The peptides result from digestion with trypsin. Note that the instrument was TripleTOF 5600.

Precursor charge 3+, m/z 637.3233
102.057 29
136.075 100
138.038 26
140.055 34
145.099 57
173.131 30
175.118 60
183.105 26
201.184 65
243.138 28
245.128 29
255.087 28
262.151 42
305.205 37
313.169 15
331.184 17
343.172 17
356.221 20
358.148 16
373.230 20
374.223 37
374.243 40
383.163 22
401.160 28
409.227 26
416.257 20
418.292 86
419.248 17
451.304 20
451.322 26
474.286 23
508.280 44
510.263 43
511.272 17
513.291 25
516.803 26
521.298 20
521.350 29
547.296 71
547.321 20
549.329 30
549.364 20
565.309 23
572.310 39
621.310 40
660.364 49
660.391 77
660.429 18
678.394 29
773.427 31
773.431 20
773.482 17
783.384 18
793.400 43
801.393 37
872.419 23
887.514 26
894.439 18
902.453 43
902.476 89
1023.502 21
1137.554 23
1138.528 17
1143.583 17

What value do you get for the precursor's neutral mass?
1908.948 Da [(m/z − 1.00728) × 3].

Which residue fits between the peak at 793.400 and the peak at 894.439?
Peak-to-peak difference 101.039; matches threonine (T), residue mass 101.048.

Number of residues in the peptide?
Peptide length = 13 residues.

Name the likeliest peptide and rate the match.
(itraq8)-LMEDTENLLMQIR
ID confidence: 99%

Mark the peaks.
y1 at 175.118, y3 at 416.257, b1 at 418.292, a2 at 521.350, y4 at 547.296, b2 at 549.329, b3-18 at 660.364, y5 at 660.391, y6 at 773.482, b4 at 793.400, y7 at 887.514, b5 at 894.439, b6 at 1023.502, b7 at 1137.554

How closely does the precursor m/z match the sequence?
The calculated m/z equals 637.3391; accordingly, the error equals -24.8 ppm.

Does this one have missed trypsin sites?
Missed cleavages: none.